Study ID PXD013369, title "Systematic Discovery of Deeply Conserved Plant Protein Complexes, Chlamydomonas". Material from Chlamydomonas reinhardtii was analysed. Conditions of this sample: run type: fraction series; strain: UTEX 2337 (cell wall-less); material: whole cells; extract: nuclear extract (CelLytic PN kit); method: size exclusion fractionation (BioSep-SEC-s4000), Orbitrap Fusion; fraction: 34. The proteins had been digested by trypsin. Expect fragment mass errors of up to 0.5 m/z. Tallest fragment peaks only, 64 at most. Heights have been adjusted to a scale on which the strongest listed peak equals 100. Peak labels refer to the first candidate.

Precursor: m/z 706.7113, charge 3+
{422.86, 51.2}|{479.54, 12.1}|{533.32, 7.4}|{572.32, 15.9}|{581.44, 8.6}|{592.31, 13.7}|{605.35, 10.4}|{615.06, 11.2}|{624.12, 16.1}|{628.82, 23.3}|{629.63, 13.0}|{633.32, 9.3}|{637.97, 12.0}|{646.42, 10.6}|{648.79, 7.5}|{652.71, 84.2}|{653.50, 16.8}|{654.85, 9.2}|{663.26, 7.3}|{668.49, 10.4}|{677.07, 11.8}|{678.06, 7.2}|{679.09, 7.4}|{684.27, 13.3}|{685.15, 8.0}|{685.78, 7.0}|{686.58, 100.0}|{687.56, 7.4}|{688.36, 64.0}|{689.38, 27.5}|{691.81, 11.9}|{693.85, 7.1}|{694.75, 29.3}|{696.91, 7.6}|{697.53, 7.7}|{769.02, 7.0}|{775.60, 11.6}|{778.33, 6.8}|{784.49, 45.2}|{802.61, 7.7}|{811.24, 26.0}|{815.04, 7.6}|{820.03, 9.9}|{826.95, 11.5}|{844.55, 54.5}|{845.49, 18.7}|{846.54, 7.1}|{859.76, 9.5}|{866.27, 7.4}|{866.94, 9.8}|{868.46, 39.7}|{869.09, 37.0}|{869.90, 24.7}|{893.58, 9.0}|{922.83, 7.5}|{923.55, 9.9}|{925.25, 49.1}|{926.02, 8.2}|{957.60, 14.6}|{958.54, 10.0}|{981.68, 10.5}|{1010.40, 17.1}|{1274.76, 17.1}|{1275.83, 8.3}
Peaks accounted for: [(422.86, "y7++"), (533.32, "y4"), (572.32, "b12-H2O++"), (581.44, "b12++"), (637.97, "b13++"), (646.42, "y5"), (654.85, "y18+++"), (668.49, "y12++"), (684.27, "b7"), (686.58, "b14++"), (775.60, "y14++"), (784.49, "b16-H2O++"), (811.24, "y15++"), (844.55, "y7"), (845.49, "y7 M+1"), (868.46, "y16++"), (925.25, "y17++"), (957.60, "y8"), (958.54, "y8 M+1"), (981.68, "y18++"), (1010.40, "y19++"), (1274.76, "b13"), (1275.83, "b13 M+1")]
Call: VGLLDADVHGPSIPTLMNLR
Confidence: high, 99%
Modifications: none
Elemental formula: C93H156N26O28S
Calculated mass: 2117.1303 Da
Precursor mass error: -8.6 ppm
Explained intensity: 48%
Cleavages seen: 13 of 19
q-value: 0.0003
Source protein: Uncharacterized protein (CHLRE_10g427050v5, A0A2K3D9L0)
Residues whose order the peaks leave open: H9-S12, M17-R20